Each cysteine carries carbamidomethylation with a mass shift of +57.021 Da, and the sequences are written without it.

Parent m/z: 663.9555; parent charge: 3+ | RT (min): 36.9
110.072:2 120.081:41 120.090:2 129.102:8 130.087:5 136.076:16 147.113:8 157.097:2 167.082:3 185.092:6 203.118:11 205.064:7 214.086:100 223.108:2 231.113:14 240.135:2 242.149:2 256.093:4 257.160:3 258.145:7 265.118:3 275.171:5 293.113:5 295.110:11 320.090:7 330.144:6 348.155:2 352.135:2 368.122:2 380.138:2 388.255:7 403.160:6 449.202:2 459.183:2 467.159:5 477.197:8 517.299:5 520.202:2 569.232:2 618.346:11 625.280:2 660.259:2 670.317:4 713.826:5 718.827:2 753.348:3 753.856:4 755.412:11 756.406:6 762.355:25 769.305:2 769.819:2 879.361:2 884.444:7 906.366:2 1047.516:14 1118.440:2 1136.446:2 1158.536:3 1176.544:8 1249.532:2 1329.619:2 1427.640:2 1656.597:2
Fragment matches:
147.11	y1 +K
275.17	y2 +Q
388.26	y3 +L
517.30	y4 +E
618.35	y5 +T
755.41	y6 +H
884.44	y7 +E
1047.52	y8 +Y
1176.54	y9 +E
670.32	y10(2+) +Y
713.83	y11(2+) +S
762.36	y12(2+) +P
295.11	b2 +FM[Oxidation]
352.14	b3 +G
467.16	b4 +D
129.10	y1-H2O
130.09	y1-NH3
257.16	y2-H2O
258.15	y2-NH3
1158.54	y9-H2O
753.35	y12-H2O(2+)
231.11	b2-CH4SO
403.16	b4-CH4SO
157.10	int. PS-CO
167.08	int. PS-H2O
185.09	int. PS
205.06	int. M[Oxidation]G
242.15	int. LQ
265.12	int. YE-CO
293.11	int. YE
320.09	int. M[Oxidation]GD
330.14	int. PSY-H2O
348.16	int. PSY
477.20	int. PSYE
769.31	int. PSYEYE
110.07	imm(H)
120.08	imm(F)
136.08	imm(Y)
753.86	y12-H2O(2+) isotope
Top candidate: FM[Oxidation]GDPSYEYEHTELQK
Assignment confidence: very strong, 99%
PTMs: oxidation on M2 | Formula: C88H124N20O31S | Precursor error: -0.8 ppm | Explained intensity: 65% | Protein: Radial spoke head protein 9 homolog (RSPH9, Q9H1X1) | Order not shown by the fragments: F1-M2

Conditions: The sample was sourced from Homo sapiens. Protein digestion was performed with trypsin. Fragmentation = HCD.